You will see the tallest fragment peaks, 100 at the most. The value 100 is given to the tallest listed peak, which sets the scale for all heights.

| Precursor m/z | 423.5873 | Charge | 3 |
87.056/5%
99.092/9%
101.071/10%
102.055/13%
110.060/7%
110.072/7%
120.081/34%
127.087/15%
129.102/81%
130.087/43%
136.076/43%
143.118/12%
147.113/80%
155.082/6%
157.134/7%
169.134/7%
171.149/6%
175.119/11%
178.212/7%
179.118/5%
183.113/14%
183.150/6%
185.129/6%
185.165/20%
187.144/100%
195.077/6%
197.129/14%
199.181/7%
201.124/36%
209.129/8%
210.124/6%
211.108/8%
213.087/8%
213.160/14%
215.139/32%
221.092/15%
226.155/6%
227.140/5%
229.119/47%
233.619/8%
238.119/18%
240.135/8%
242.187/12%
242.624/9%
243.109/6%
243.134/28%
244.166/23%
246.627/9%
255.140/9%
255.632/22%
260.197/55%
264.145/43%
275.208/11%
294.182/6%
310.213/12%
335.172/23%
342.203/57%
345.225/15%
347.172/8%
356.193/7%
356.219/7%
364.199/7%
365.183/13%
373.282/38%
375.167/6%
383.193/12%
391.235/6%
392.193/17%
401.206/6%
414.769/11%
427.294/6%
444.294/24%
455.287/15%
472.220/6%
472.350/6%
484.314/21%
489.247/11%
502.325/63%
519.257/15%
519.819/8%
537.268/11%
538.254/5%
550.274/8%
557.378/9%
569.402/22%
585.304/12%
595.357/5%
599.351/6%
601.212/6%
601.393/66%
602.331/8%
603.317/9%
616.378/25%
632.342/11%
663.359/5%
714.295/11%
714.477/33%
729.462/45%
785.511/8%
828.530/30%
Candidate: (+42.01)-GVGEGIIVEILK
Reliability: secure
PTMs: acetylation on the N-terminus | Calculated monoisotopic mass: 1267.7388 Da | Precursor mass error: +1.0 ppm | Bonds covered: 6 of 11
Marked peaks: immonium E (102.055), y1-H2O+ (129.102), y1-NH3+ (130.087), y1+ (147.113), y3++ (187.144), b3-H2O+ (238.119), y2-H2O+ (242.187), y2+ (260.197), int(IVE) (342.203), int(EIL) (356.219), y3+ (373.282), int(IIVE) (455.287), y4-H2O+ (484.314), y4+ (502.325), b6-H2O+ (537.268), y5+ (601.393), y6+ (714.477)

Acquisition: The analysed material came from Borreliella burgdorferi. Experimental condition: run type: fraction series; strain: B31-5A4; extract: total proteome, high pH reversed-phase fractionation; fraction: fraction 12.